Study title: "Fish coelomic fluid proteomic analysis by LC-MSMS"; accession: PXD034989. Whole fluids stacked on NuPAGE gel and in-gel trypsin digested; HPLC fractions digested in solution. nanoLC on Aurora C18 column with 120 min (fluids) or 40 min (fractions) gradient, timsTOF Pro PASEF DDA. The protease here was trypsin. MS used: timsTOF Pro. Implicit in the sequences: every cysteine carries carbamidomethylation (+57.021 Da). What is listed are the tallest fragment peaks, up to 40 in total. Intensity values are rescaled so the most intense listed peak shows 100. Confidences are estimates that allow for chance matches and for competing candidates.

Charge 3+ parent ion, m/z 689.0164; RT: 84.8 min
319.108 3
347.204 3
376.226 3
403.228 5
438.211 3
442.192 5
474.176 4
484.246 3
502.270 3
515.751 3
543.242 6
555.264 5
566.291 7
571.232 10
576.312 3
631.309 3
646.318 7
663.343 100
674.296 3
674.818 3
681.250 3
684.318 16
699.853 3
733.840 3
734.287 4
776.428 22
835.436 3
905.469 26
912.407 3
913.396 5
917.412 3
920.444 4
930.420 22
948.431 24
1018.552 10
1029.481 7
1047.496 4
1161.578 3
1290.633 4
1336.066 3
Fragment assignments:
403.228	y3+
442.192	internal PSEQ
566.291	y4+
571.232	internal PSEQE
646.318	y5-NH3+
663.343	y5+
684.318	b6+
776.428	y6+
905.469	y7+
930.420	b8-H2O+
948.431	b8+
1018.552	y8+
1029.481	b9-H2O+
1047.496	b9+
Matches: {"LPSEQEYTVLELPYLDR": "99%"}
Mods: none; Precursor error: -6.9 ppm; Cleavages seen: 8 of 16; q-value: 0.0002; Neutral mass: 2064.027 Da; Order not shown by the fragments: L1-E6, Y7-T8, L15-R17